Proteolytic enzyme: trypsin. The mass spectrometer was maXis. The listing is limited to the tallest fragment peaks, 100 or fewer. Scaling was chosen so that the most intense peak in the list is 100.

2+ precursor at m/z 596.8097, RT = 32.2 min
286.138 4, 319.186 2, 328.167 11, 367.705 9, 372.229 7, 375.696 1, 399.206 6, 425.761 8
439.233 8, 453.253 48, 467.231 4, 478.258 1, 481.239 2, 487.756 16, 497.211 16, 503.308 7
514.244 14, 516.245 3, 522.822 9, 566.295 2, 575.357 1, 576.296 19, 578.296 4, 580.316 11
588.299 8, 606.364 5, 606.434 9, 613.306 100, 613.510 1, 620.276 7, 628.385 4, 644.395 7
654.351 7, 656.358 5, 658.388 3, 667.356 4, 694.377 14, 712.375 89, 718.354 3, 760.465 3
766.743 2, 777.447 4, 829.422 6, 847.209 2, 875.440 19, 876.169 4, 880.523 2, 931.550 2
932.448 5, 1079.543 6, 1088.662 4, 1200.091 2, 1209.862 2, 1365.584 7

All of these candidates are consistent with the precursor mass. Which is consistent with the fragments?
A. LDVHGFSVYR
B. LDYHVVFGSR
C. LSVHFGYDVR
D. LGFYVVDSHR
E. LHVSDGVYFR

Candidate D: LGFYVVDSHR.

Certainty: 99%
Peak labels: 613.31: y5, 712.38: y6, 453.25: a4, 875.44: y7, 497.21: y4-NH3, 514.24: y4, 580.32: b5, 588.30: parent-NH3 2+, 1079.54: y9, 399.21: y3, 467.23: int(GFYV), 481.24: b4